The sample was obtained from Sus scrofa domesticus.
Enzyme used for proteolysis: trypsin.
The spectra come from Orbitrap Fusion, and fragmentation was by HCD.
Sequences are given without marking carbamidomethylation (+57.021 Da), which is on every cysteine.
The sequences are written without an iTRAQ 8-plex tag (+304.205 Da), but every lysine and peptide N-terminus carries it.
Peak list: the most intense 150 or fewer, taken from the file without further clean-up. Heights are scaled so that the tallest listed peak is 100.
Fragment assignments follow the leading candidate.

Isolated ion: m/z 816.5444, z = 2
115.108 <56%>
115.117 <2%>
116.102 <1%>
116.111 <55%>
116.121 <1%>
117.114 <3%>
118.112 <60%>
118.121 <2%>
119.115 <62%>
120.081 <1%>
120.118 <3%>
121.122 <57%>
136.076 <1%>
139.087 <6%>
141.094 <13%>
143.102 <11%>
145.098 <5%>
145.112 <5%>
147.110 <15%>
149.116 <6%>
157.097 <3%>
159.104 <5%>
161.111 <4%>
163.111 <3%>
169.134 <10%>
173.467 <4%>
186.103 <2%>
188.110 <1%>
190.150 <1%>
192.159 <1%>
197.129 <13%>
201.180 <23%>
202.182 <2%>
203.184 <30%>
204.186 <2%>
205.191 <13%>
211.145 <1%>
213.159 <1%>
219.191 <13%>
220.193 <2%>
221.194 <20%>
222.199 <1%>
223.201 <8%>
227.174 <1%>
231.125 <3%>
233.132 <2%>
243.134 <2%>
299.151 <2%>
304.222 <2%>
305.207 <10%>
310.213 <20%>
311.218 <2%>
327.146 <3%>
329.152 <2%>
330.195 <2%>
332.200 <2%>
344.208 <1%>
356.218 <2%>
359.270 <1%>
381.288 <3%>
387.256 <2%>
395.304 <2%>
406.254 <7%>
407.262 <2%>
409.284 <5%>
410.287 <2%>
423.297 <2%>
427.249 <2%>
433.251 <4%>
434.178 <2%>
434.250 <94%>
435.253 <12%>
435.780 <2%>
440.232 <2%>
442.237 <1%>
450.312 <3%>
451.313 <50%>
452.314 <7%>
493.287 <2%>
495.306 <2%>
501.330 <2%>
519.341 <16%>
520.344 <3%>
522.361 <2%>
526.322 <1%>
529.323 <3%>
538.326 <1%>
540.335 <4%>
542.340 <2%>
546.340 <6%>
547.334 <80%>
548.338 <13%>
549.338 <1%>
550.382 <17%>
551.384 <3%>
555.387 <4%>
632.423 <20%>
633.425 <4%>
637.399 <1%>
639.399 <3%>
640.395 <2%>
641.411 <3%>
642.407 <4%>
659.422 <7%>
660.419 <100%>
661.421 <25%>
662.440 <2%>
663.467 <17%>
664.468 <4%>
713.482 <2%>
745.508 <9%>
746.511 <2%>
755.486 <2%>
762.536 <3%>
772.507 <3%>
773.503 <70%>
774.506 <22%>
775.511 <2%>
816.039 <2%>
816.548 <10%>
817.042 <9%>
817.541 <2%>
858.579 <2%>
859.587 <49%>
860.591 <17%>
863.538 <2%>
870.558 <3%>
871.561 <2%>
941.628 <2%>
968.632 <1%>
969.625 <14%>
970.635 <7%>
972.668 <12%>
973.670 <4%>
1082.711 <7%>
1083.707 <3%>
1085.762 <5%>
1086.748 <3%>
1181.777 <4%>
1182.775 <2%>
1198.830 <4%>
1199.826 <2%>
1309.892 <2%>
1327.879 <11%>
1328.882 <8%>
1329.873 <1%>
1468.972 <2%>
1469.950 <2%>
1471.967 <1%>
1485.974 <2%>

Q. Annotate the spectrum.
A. y1 +K at 451.313; y2 +V at 550.382; y3 +L at 663.467; y4 +V at 762.536; y5 +P at 859.587; y6 +L at 972.668; y7 +L at 1085.762; y8 +L at 1198.830; b1 +E at 434.250; b2 +L at 547.334; b3 +L at 660.419; b4 +L at 773.503; b5 +P at 870.558; b6 +V at 969.625; b7 +L at 1082.711; b8 +V at 1181.777; y4-NH3 at 745.508; b2-H2O at 529.323; b3-H2O at 642.407; b4-H2O at 755.486; a1 at 406.254; a2 at 519.341; a3 at 632.423; a6 at 941.628; precursor²⁺ at 816.548; int(PV-CO) at 169.134; int(PV) at 197.129; int(LP) at 211.145; int(VL) at 213.159; int(LL) at 227.174; int(LPV) at 310.213; int(LLPV) at 423.297; reporter at 115.108; reporter at 115.117; reporter at 116.102; reporter at 116.111; reporter at 116.121; reporter at 117.114; reporter at 118.112; reporter at 118.121; reporter at 119.115; reporter at 120.118; reporter at 121.122; int(LPV)+i at 311.218; b1+i at 435.253; y1+i at 452.314; a2+i at 520.344; b2+i at 548.338; b2+2i at 549.338; y2+i at 551.384; a3+i at 633.425; b3+i at 661.421; y3+i at 664.468; y4-NH3+i at 746.511; b4+i at 774.506; b4+2i at 775.511; y5+i at 860.591; b5+i at 871.561; b6+i at 970.635; y6+i at 973.670; b7+i at 1083.707; b8+i at 1182.775; y8+i at 1199.826

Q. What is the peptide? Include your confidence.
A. ELLLPVLVK [99%]

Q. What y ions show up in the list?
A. y1, y2, y3, y4, y5, y6, y7 and y8.

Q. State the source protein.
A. Titin (A0A480SN35), residues 21235 to 21243; number of other genes with the same peptide: 18.

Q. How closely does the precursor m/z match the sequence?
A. Theoretical m/z = 816.5496, thus error = -6.4 ppm.